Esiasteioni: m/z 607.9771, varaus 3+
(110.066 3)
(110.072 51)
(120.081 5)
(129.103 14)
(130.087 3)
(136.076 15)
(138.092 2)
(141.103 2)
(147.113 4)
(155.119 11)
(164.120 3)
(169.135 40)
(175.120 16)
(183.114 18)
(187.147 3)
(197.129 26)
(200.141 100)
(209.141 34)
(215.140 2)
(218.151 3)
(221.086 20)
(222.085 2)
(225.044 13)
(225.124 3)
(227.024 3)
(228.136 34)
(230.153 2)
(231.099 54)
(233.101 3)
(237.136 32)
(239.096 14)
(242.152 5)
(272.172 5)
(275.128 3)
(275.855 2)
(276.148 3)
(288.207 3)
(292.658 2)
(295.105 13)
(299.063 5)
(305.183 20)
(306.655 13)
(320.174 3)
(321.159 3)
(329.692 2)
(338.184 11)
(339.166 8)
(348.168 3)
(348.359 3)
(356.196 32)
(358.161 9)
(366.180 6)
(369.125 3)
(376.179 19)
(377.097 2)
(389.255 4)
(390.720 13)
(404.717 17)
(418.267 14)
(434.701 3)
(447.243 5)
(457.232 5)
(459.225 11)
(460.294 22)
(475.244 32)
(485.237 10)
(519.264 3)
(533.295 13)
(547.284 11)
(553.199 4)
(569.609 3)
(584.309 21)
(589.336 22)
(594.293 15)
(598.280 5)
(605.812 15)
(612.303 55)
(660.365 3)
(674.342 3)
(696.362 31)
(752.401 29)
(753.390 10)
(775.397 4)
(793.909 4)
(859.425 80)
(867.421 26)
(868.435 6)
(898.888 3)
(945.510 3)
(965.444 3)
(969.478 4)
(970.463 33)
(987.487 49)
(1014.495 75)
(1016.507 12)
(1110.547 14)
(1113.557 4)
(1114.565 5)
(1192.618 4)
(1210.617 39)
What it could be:
1. HVTHHPVFDYEATLR (very high, 99%)
PTMs: none | Precursor error: +7.5 ppm | Cleavages seen: 13 of 14 | Measured neutral mass: 1820.909 Da | Stretches of unproven order: H1-V2
Peak labels:
y8: 1014.50
b5: 612.30
imm(H): 110.07
y10: 1210.62
a2: 209.14
b4: 475.24
b2: 237.14
y6: 752.40
y7: 867.42
y5: 589.34
y4: 460.29
a5: 584.31
b7^2: 404.72
y1: 175.12
imm(Y): 136.08
b5-H2O: 594.29
y10^2: 605.81
b5^2: 306.66
int PVFD: 459.23
b3: 338.18
imm(F): 120.08
y9 13C: 1114.57
b4-H2O: 457.23
y9: 1113.56
y3: 389.26
y11^2: 674.34
b3-H2O: 320.17
y2: 288.21
b2-H2O^2: 110.07

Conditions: The sample material stems from Homo sapiens. Precursor fragmentation: HCD.